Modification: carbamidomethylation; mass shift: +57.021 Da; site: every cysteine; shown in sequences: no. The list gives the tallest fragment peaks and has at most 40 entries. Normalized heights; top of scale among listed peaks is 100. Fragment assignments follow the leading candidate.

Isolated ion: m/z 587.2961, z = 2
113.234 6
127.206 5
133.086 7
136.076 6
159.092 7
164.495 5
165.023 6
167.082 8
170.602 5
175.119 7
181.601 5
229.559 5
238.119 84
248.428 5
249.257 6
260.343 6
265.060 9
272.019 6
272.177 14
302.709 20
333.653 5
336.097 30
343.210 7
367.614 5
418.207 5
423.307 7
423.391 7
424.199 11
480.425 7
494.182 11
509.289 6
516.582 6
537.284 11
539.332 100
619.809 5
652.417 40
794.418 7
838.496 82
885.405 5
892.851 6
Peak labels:
| m/z | ion |
|---|---|
| 175.12 | y1 |
| 343.21 | y3 |
| 539.33 | y5 |
| 652.42 | y6 |
| 838.50 | y7 |
| 265.06 | b2 |
| 336.10 | b3 |
| 167.08 | b2-H3PO4 |
| 238.12 | b3-H3PO4 |
| 424.20 | b4-H3PO4 |
| 537.28 | b5-H3PO4 |
| 159.09 | imm(W) |
Suggested sequence: S[Phospho]PAWIPVPAR
Assignment confidence: 99%
PTMs: phosphorylation on S1
Molecular formula: C52H81N14O15P
Explained intensity: 67%
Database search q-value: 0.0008
Protein: SH3 and multiple ankyrin repeat domains protein 3 (SHANK3, Q9BYB0)
Precursor neutral mass: 1172.578 Da
Stretches of unproven order: S1-P2, P6-V7, P8-A9

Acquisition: Taxon: Homo sapiens. Sample conditions: material: brain tissue, perirhinal cortex; clinical group: Alzheimer's disease (Braak stage III-IV); extract: Fe(III)-IMAC phosphopeptide enrichment. The peptides come from proteins digested with trypsin. The instrument was Q Exactive HF, and the fragmentation method was HCD.